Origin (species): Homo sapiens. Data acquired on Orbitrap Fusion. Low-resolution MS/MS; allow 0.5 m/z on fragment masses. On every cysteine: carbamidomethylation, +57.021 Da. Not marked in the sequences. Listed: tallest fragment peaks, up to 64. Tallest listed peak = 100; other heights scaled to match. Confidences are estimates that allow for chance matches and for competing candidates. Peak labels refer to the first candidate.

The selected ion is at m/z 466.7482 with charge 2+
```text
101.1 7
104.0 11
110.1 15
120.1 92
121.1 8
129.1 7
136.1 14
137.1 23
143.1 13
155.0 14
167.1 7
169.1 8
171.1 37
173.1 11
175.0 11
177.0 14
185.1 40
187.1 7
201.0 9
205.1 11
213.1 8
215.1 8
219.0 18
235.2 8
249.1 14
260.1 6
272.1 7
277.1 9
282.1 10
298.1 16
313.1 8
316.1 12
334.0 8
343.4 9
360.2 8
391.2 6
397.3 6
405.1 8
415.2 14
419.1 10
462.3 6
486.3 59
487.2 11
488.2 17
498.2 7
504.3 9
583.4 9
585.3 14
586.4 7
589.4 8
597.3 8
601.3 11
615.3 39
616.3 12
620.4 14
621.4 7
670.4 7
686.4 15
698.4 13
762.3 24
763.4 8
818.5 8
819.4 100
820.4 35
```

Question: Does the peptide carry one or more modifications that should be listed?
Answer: Yep: a heavy SILAC label on R8.

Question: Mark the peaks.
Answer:
y1 185.1
y2 316.1
y3 415.2
y4 486.3
y5 615.3
y6 762.3
y7 819.4
b2 171.1
y1-H2O 167.1
y2-H2O 298.1
y3-H2O 397.3
a2 143.1
a6 589.4
Imm-M 104.0
Imm-F 120.1
y4 iso1 487.2
y5 iso1 616.3
y6 iso1 763.4
y7 iso1 820.4

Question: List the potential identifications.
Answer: IGFEAVMR[Label:13C(6)15N(4)]
Match probability: 99%
Also possible: none close

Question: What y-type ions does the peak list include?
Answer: y1, y2, y3, y4, y5, y6 and y7.

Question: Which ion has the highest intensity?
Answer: Assignment for m/z 819.4: y7, i.e. the last 7 residues (GFEAVMR), charge 1+.

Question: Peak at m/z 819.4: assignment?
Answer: m/z 819.4 corresponds to y7, i.e. the last 7 residues (GFEAVMR), charge 1+.